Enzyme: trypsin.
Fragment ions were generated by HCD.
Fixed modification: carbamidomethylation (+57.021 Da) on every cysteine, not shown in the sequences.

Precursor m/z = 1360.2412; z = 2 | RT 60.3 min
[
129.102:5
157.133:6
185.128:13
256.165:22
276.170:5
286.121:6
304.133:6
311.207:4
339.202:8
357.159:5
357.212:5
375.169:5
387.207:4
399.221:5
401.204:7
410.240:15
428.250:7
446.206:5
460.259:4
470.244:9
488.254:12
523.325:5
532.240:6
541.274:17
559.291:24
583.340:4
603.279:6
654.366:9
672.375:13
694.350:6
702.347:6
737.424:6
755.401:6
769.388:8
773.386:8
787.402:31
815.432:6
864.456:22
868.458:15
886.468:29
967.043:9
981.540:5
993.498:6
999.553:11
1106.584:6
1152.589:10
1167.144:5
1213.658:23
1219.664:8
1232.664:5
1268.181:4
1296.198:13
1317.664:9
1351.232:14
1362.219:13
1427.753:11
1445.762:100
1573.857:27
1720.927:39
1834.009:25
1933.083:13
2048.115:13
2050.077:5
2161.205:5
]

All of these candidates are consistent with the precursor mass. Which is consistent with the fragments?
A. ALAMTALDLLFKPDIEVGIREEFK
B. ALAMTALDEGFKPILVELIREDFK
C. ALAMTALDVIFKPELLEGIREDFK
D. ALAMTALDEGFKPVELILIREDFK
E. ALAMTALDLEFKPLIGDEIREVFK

(C)

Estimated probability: 0.99
Peak annotations:
129.102	y1-H2O
157.133	a2
185.128	b2
256.165	b3
276.170	y2-H2O
286.121	internal AMT-H2O
304.133	internal AMT
375.169	internal AMTA
387.207	b4
399.221	internal ALDV
401.204	internal TALD
460.259	a5
470.244	b5-H2O
488.254	b5
559.291	b6
654.366	b7-H2O
672.375	b7
694.350	y5
769.388	b8-H2O
787.402	b8
864.456	y7
868.458	b9-H2O
886.468	b9
967.043	y16++
981.540	b10-H2O
993.498	y8
999.553	b10
1106.584	y9
1167.144	y20++
1213.658	b22++
1219.664	y10
1232.664	y21++
1268.181	y22++
1351.232	p-H2O++
1427.753	y12-H2O
1445.762	y12
1573.857	y13
1720.927	y14
1834.009	y15
1933.083	y16
2048.115	y17
2161.205	y18